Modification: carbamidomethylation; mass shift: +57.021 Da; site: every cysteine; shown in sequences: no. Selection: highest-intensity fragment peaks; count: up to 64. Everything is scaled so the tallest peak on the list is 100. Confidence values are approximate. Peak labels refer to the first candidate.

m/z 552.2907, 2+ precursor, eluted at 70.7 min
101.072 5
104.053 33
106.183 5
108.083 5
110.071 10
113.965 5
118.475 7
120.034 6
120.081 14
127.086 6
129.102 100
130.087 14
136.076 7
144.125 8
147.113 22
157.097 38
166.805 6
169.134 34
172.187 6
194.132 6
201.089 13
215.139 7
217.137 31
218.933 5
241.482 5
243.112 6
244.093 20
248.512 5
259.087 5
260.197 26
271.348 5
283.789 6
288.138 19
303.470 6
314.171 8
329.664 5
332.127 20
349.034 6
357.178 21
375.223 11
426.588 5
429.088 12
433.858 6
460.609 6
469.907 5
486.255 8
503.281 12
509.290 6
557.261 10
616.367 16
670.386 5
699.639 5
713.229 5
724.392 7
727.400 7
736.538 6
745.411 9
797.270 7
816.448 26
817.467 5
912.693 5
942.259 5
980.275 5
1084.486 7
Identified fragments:
mz,ion
129.102,a1
157.097,b1
104.053,imm M
816.448,y7
260.197,y2
147.113,y1
357.178,int(IQD)
332.127,int(MAE)
244.093,int(QD)
288.138,b2
616.367,y5
130.087,y1-NH3
201.089,int(AE)
503.281,y4
375.223,y3
745.411,y6
486.255,y4-NH3
314.171,int(AEI)
727.400,y6-H2O
101.072,imm Q
First choice: (carb)-LMAEIQDLK
Conf.: near certain
Mods: carbamylation on the N-terminus; Calculated mass: 1102.5692 Da; Explained intensity: 57%; Bonds covered: 8 of 8; Protein match: THO complex subunit 5 (THOC5, Q13769)

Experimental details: This one is from Homo sapiens. Sample conditions: clinical group: histologically normal; time: adult; material: CD4+ T cells; extract: basic reversed-phase peptide fractionation; method: basic reversed-phase fractionation, LTQ Orbitrap Velos; fraction: 05. The sample was digested using trypsin. Spectra were acquired by HCD fragmentation.